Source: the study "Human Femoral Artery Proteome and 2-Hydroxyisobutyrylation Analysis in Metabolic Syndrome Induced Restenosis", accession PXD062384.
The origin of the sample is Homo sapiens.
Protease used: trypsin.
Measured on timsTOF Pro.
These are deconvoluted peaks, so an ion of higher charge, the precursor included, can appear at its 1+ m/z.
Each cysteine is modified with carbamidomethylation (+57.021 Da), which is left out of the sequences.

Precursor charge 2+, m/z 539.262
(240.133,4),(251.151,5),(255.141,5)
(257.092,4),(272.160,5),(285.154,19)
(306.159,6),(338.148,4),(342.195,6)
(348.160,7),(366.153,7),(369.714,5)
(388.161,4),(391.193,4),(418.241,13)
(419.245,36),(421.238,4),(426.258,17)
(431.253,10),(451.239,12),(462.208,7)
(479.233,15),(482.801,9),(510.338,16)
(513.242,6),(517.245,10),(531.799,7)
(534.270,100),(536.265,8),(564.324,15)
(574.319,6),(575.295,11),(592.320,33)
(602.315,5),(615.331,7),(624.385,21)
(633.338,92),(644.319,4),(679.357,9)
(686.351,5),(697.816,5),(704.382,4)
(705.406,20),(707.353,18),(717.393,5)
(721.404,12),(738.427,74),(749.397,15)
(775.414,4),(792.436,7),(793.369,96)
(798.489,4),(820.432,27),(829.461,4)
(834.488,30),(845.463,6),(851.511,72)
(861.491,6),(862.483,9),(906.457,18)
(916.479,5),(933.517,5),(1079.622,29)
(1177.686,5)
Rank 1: GNLCVN[+0.9840]LMR
ID confidence: 99%
Calculated monoisotopic mass: 1076.5107 Da | Bonds covered: 6 of 8 | Taxon: Homo sapiens | Measured neutral mass: 1076.509 Da | Residues whose order the peaks leave open: G1-N2, M8-R9
Annotation: 306.16: y2 | 419.25: y3 | 534.27: y4 | 633.34: y5 | 793.37: y6 | 906.46: y7 | 285.15: b3 | 517.25: y4-NH3 | 388.16: int NLC